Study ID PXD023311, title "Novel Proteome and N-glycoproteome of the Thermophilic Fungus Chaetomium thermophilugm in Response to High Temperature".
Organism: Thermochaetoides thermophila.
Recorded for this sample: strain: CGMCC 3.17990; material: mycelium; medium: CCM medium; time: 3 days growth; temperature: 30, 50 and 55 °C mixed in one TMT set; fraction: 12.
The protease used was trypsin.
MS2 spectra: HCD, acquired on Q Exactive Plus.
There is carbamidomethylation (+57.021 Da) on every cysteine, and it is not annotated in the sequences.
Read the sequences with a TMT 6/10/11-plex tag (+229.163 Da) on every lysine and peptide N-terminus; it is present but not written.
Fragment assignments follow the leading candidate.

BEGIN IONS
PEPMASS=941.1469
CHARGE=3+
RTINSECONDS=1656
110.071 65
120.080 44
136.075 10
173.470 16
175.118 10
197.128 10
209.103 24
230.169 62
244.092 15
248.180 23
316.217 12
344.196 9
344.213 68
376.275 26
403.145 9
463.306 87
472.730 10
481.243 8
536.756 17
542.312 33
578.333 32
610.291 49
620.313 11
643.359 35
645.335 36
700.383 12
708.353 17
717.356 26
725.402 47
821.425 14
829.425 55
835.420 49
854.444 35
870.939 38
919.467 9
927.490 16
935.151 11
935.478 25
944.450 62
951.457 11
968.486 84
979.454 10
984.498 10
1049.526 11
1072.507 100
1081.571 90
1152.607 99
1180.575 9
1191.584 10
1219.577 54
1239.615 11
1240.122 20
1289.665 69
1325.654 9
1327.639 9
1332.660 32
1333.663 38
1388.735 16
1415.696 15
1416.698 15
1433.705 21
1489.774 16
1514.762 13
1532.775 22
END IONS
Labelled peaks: 110.071: immonium H, 120.080: immonium F, 209.103: internal HA, 230.169: intact tag, 244.092: internal DQ, 316.217: a1, 344.213: b1, 376.275: y1, 403.145: internal TGED, 463.306: y2, 542.312: b3, 578.333: y3, 643.359: b4, 645.335: y9^2, 700.383: b5, 725.402: y4, 829.425: b6, 835.420: b13^2, 854.444: y5, 870.939: b14^2, 935.151: parent-H2O^3, 935.478: parent-NH3^3, 944.450: b7, 951.457: y6-NH3, 968.486: y6, 984.498: b16^2, 1072.507: b8, 1081.571: y7, 1152.607: y8, 1191.584: a9, 1219.577: b9, 1239.615: y20^2, 1240.122: y20^2 isotope, 1289.665: y9, 1332.660: b10, 1333.663: b10 isotope, 1388.735: y10, 1415.696: b11-H2O, 1416.698: b11-H2O isotope, 1433.705: b11, 1489.774: y11, 1514.762: b12-H2O, 1532.775: b12
Peptide matches:
1. NPTTGEDQFITVHALNEFDSK (confidence 99%)
PTMs: only the fixed ones | Formula: C119[13C]8H195N29[15N]2O41 | Mass error: -5.2 ppm | Explained intensity: 84% | Cleavages seen: 19 of 20 | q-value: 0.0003 | Source protein: Eukaryotic translation initiation factor 3 subunit D (CTHT_0003590, G0RZN4) | Residues: 408-428 | Species: Chaetomium thermophilum | Observed mass: 2820.419 Da | Order not shown by the fragments: P2-T3